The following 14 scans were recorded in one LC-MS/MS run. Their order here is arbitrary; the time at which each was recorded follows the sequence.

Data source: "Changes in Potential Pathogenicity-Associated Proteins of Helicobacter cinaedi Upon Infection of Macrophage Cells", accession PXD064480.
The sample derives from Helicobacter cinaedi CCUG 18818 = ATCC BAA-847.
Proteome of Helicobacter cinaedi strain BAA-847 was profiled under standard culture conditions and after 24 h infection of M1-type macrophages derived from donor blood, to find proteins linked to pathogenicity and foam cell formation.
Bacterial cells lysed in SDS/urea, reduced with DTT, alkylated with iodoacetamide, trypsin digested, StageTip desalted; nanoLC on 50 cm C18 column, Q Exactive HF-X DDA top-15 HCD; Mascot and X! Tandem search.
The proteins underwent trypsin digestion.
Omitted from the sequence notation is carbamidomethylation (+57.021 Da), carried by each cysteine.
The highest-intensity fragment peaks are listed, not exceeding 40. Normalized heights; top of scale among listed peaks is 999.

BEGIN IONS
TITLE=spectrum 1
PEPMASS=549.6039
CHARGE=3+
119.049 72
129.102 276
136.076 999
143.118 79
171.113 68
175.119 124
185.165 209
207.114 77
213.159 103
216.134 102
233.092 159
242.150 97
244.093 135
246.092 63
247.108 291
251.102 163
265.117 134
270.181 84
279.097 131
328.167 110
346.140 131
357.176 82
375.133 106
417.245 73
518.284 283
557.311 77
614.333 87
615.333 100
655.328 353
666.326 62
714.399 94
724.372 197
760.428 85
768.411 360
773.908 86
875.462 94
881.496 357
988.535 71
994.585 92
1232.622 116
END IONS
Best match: YDMNEIILHQNTR
Est. probability: 0.99
Labelled peaks:
136.076 imm Y
175.119 y1+
244.093 int(NE)
246.092 int(MN)
251.102 a2+
279.097 b2+
328.167 y5++
357.176 int(NEI)
375.133 int(MNE)
655.328 y5+
768.411 y6+
881.496 y7+
994.585 y8+
Recorded at 76.5 min

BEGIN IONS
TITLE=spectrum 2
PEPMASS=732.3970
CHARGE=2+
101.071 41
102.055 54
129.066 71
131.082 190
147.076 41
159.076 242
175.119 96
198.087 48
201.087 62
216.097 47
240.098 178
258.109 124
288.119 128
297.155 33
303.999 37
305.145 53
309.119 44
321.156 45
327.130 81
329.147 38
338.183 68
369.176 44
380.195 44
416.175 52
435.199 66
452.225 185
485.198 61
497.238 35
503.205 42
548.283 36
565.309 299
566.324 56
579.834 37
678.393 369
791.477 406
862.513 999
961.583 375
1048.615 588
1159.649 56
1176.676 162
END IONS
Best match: SAEQSVALLLNYR
Est. probability: 0.99
Labelled peaks:
101.071 imm Q
102.055 imm E
131.082 a2+
159.076 b2+
175.119 y1+
198.087 int(QS-H2O)
201.087 int(AE)
216.097 int(QS)
240.098 int(EQ-H2O)
258.109 int(EQ)
288.119 b3+
321.156 y2-NH3+
329.147 int(AEQ)
338.183 y2+
416.175 b4+
435.199 y3-NH3+
452.225 y3+
485.198 b5-H2O+
503.205 b5+
548.283 y4-NH3+
565.309 y4+
579.834 y10-H2O++
678.393 y5+
791.477 y6+
862.513 y7+
961.583 y8+
1048.615 y9+
1159.649 y10-NH3+
1176.676 y10+
Recorded at 109.1 min

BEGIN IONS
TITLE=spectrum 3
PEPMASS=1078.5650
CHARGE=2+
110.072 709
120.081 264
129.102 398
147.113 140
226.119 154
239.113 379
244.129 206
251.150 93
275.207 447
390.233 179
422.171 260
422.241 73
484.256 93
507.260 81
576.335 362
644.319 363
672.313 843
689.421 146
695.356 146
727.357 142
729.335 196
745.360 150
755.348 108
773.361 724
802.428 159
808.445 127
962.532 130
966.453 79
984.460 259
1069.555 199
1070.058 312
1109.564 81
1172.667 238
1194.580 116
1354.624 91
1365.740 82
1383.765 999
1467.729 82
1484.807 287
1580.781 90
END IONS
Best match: (pyro)-QYFIHTPNPICIISVDKK
Est. probability: 0.99
Labelled peaks:
110.072 imm H
120.081 imm F
129.102 y1-H2O+
147.113 y1+
239.113 int(HT)
244.129 int(DK)
251.150 int(IH)
275.207 y2+
390.233 y3+
422.171 b3+
422.241 int(PNPI)
484.256 int(PICI)
576.335 y5+
644.319 a5+
672.313 b5+
689.421 y6+
695.356 int(PNPICI)
755.348 b6-H2O+
773.361 b6+
802.428 y14-H2O++
962.532 y8+
966.453 b8-H2O+
984.460 b8+
1069.555 precursor-H2O++
1070.058 precursor-NH3++
1172.667 y10+
1354.624 b11+
1383.765 y12+
1484.807 y13+
1580.781 b13+
Recorded at 113.7 min

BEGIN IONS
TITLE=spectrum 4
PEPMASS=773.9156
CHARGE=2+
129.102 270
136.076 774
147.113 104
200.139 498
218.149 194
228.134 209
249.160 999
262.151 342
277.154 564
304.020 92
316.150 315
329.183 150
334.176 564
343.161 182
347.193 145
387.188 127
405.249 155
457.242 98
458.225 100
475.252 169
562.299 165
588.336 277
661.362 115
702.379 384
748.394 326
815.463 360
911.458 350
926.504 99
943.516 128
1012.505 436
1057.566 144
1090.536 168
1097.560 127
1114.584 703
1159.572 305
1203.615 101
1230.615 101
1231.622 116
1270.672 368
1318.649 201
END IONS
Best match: YLGVGNQLNLQEAK
Est. probability: 0.99
Labelled peaks:
129.102 y1-H2O+
136.076 imm Y
147.113 y1+
200.139 y2-H2O+
218.149 y2+
228.134 int(LN)
249.160 a2+
277.154 b2+
329.183 y3-H2O+
334.176 b3+
347.193 y3+
457.242 y4-H2O+
458.225 y4-NH3+
475.252 y4+
588.336 y5+
702.379 y6+
815.463 y7+
943.516 y8+
1057.566 y9+
1097.560 y10-NH3+
1114.584 y10+
1270.672 y12+
Looks chimeric with: SDIAFTYSVTTQGR [z=2] - b3+ 316.150, b4+ 387.188, y6+ 661.362, y7+ 748.394, y8+ 911.458, y9+ 1012.505, y10+ 1159.572, y11+ 1230.615
Recorded at 83.9 min

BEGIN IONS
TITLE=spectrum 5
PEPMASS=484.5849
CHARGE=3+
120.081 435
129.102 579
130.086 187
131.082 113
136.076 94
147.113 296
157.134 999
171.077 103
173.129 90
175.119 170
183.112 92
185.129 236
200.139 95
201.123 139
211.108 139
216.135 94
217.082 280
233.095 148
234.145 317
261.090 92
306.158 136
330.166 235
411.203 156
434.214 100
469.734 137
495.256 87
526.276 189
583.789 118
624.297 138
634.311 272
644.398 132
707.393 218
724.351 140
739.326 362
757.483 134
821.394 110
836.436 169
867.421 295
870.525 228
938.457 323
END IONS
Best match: ALTDLAKDENFSK
Est. probability: 0.99
Labelled peaks:
120.081 imm F
129.102 y1-H2O+
130.086 y1-NH3+
147.113 y1+
157.134 a2+
185.129 b2+
200.139 int(AK)
216.135 y2-H2O+
217.082 int(TD)
234.145 y2+
330.166 int(LTD)
434.214 y7++
469.734 y8++
495.256 y4+
526.276 y9++
583.789 y10++
624.297 y5+
634.311 y11++
739.326 y6+
867.421 y7+
938.457 y8+
Recorded at 67.2 min

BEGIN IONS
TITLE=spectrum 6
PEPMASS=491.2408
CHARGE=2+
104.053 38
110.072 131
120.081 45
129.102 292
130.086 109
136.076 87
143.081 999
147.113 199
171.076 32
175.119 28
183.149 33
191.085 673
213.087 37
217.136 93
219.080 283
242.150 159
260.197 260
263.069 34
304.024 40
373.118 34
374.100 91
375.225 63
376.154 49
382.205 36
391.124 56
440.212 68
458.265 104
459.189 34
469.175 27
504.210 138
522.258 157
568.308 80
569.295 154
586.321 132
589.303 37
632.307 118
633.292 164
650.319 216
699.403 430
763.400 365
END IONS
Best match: SMIQM(ox)DIK
Est. probability: 0.99
Labelled peaks:
104.053 imm M
129.102 y1-H2O+
130.086 y1-NH3+
147.113 y1+
191.085 a2+
219.080 b2+
242.150 int(IQ)
260.197 y2+
263.069 int(M(ox)D)
375.225 y3+
376.154 int(M(ox)DI)
382.205 y6++
504.210 int(IQM(ox)D)
522.258 y4+
586.321 y5-CH4SO+
632.307 y5-H2O+
633.292 y5-NH3+
650.319 y5+
699.403 y6-CH4SO+
763.400 y6+
Recorded at 48.2 min

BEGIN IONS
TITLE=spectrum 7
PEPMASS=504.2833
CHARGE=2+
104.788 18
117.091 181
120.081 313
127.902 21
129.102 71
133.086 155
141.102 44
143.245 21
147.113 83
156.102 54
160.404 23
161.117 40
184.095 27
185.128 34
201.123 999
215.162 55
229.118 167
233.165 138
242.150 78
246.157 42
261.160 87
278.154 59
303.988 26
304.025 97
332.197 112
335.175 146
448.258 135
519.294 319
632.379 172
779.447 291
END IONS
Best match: DIFIALGMK
Est. probability: 0.99
Labelled peaks:
120.081 imm F
129.102 y1-H2O+
147.113 y1+
185.128 int(IA)
201.123 a2+
229.118 b2+
233.165 int(IF-CO)
242.150 int(ALG)
261.160 int(IF)
278.154 y2+
332.197 int(FIA)
335.175 y3+
448.258 y4+
519.294 y5+
632.379 y6+
779.447 y7+
Recorded at 115.0 min

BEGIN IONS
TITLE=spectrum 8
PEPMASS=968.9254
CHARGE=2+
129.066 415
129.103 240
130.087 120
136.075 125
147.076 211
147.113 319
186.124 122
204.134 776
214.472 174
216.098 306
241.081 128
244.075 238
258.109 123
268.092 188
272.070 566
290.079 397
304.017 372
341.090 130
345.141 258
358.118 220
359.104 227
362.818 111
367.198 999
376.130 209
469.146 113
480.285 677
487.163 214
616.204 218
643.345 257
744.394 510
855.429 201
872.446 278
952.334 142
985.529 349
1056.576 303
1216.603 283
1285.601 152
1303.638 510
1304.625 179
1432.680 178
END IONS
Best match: ECSQESCALQTYLYGK
Est. probability: 0.99
Labelled peaks:
129.103 y1-H2O+
130.087 y1-NH3+
136.075 imm Y
147.113 y1+
186.124 y2-H2O+
204.134 y2+
216.098 int(SQ)
258.109 int(QE)
272.070 b2-H2O+
290.079 b2+
345.141 int(SQE)
358.118 int(CSQ-H2O)
359.104 b3-H2O+
367.198 y3+
376.130 int(CSQ)
480.285 y4+
487.163 b4-H2O+
616.204 b5-H2O+
643.345 y5+
744.394 y6+
855.429 y7-NH3+
872.446 y7+
985.529 y8+
1056.576 y9+
1216.603 y10+
1303.638 y11+
1432.680 y12+
Recorded at 90.2 min

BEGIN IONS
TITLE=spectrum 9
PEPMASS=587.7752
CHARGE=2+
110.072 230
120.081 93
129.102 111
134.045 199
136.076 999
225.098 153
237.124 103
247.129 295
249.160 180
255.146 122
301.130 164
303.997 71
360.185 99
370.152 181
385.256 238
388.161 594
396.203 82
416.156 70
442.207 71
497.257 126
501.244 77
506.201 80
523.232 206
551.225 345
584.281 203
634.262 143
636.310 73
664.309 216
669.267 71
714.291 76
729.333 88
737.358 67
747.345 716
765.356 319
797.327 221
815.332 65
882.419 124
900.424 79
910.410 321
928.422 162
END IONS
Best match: YSHYLTYID
Est. probability: 0.99
Labelled peaks:
110.072 imm H
134.045 y1+
136.076 imm Y
225.098 int(SH)
247.129 y2+
301.130 int(HY)
370.152 b3-H2O+
388.161 b3+
501.244 int(SHYL)
523.232 a4+
551.225 b4+
636.310 a5+
664.309 b5+
737.358 a6+
747.345 b6-H2O+
765.356 b6+
900.424 a7+
910.410 b7-H2O+
928.422 b7+
Recorded at 78.6 min

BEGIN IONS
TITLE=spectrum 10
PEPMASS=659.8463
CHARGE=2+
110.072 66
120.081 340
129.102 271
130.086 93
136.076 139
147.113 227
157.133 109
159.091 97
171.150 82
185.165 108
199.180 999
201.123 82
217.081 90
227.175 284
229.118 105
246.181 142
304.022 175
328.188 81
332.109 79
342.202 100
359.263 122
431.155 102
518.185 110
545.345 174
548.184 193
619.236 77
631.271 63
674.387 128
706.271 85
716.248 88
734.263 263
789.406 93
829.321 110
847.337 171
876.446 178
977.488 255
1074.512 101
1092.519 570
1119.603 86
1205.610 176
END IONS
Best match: ILDTSDEWIVK
Est. probability: 0.99
Labelled peaks:
129.102 y1-H2O+
130.086 y1-NH3+
147.113 y1+
159.091 imm W
199.180 a2+
201.123 int(LD-CO)
217.081 int(DT)
227.175 b2+
229.118 int(LD)
246.181 y2+
332.109 int(SDE)
342.202 b3+
359.263 y3+
431.155 int(DEW)
518.185 int(SDEW)
545.345 y4+
674.387 y5+
789.406 y6+
876.446 y7+
977.488 y8+
1074.512 y9-H2O+
1092.519 y9+
1205.610 y10+
Recorded at 95.6 min

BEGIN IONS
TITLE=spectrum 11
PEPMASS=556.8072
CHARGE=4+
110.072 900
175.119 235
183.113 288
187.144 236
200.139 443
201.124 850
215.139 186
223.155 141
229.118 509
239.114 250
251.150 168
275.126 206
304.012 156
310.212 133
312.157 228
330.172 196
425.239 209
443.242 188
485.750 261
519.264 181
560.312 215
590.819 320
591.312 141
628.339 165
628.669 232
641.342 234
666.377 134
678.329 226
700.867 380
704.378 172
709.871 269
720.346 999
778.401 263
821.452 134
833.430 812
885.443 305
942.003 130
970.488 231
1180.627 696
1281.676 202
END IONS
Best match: IDITLLHHTPLHICSNAIR
Est. probability: 0.99
Labelled peaks:
110.072 imm H
175.119 y1+
187.144 int(IT-CO)
201.124 a2+
215.139 int(IT)
223.155 int(LH-CO)
229.118 b2+
239.114 int(HT)
251.150 int(LH)
275.126 int(HH)
425.239 b4-H2O+
485.750 y8++
519.264 y13+++
560.312 y5+
590.819 y10++
628.339 y16+++
628.669 y16+++ isotope
641.342 y11++
700.867 y12-H2O++
704.378 y18+++
709.871 y12++
720.346 y6+
778.401 y13++
833.430 y7+
942.003 y16++
970.488 y8+
1180.627 y10+
1281.676 y11+
Recorded at 91.3 min

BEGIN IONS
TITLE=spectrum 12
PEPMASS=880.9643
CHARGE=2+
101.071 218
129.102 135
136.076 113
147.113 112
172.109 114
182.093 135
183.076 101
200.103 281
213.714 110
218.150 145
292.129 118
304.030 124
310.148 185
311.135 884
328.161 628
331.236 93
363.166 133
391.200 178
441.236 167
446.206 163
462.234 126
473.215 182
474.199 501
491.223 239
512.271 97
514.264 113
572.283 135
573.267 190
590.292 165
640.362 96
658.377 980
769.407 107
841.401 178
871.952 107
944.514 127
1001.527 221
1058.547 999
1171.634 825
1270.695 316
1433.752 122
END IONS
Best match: QAQYVIGGSAQPTEIAK
Est. probability: 0.99
Labelled peaks:
101.071 a1+
129.102 y1-H2O+
136.076 imm Y
147.113 y1+
172.109 a2+
182.093 b2-H2O+
183.076 b2-NH3+
200.103 b2+
218.150 y2+
292.129 int(QY)
310.148 b3-H2O+
311.135 b3-NH3+
328.161 b3+
331.236 y3+
363.166 int(AQY)
391.200 int(QYV)
441.236 int(PTEI)
462.234 int(AQYV)
473.215 b4-H2O+
474.199 b4-NH3+
491.223 b4+
512.271 int(PTEIA)
572.283 b5-H2O+
573.267 b5-NH3+
590.292 b5+
640.362 y6-H2O+
658.377 y6+
769.407 y7-NH3+
871.952 precursor-H2O++
944.514 y9+
1001.527 y10+
1058.547 y11+
1171.634 y12+
1270.695 y13+
1433.752 y14+
Recorded at 70.7 min

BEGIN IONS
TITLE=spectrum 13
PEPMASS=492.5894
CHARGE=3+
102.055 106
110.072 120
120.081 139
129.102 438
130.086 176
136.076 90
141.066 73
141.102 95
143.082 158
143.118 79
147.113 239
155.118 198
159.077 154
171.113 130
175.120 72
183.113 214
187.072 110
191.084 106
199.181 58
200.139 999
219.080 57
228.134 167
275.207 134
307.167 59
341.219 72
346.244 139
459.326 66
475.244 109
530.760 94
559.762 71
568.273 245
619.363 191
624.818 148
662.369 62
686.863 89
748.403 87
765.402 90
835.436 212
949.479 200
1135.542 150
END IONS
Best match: NLLGENSECIAKK
Est. probability: 0.99
Labelled peaks:
102.055 imm E
129.102 y1-H2O+
130.086 y1-NH3+
143.118 int(LG-CO)
147.113 y1+
159.077 int(GE-CO)
171.113 int(LG)
187.072 int(GE)
200.139 a2+
228.134 b2+
275.207 y2+
341.219 b3+
346.244 y3+
459.326 y4+
475.244 y8++
530.760 y9-H2O++
559.762 y10-NH3++
568.273 y10++
619.363 y5+
624.818 y11++
748.403 y6+
835.436 y7+
949.479 y8+
1135.542 y10+
Recorded at 48.3 min

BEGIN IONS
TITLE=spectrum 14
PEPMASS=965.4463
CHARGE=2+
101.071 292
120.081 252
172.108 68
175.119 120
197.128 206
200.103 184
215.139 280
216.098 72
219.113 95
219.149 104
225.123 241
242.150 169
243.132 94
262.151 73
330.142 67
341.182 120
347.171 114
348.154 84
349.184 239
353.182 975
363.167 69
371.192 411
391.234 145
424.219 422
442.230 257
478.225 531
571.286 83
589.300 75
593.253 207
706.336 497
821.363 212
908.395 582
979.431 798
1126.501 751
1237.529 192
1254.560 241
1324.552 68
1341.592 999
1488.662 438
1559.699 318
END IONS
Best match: ELQAFSQFASDLDESSR
Est. probability: 0.99
Labelled peaks:
101.071 imm Q
120.081 imm F
172.108 int(QA-CO)
175.119 y1+
200.103 int(QA)
215.139 a2+
216.098 int(SQ)
219.113 int(AF)
225.123 b2-H2O+
242.150 int(LQ)
243.132 b2+
262.151 y2+
347.171 int(QAF)
349.184 y3+
353.182 b3-H2O+
363.167 int(FSQ)
371.192 b3+
424.219 b4-H2O+
442.230 b4+
478.225 y4+
571.286 b5-H2O+
589.300 b5+
593.253 y5+
706.336 y6+
821.363 y7+
908.395 y8+
979.431 y9+
1126.501 y10+
1237.529 y11-NH3+
1254.560 y11+
1341.592 y12+
1488.662 y13+
1559.699 y14+
Recorded at 112.4 min